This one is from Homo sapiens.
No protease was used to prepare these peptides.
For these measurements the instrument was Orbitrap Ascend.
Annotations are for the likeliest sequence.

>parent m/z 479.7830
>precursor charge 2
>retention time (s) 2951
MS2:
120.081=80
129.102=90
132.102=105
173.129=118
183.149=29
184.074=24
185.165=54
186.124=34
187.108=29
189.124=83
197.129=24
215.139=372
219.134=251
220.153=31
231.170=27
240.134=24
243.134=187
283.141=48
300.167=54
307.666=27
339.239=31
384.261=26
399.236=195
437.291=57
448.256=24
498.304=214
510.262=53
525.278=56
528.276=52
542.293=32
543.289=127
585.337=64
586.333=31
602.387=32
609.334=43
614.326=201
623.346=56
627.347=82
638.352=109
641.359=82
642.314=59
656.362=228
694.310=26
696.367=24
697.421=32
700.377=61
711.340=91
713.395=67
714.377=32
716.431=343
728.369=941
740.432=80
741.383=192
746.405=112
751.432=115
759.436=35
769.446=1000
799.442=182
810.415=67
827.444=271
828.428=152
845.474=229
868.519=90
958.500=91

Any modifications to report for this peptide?
None.

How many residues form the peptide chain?
The peptide has 9 residues.

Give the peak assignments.
y1 = 132.102, a2 = 215.139, y2 = 219.134, b2 = 243.134, NGK internal = 300.167, GKVV internal = 384.261, NGKV internal = 399.236, b5 = 542.293, y6 = 602.387, b6-H2O = 623.346, b6 = 641.359, y7 = 716.431, b7 = 740.432, y8 = 845.474

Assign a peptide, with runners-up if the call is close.
IENGKVVSI (confidence 99%)

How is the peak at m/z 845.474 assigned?
m/z 845.474 is identified as y8, representing the last 8 residues (ENGKVVSI), charge 1+.

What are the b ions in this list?
b2, b5, b6 and b7.

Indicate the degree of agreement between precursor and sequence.
The mass error is +2.0 ppm, as the calculated m/z is 479.7820.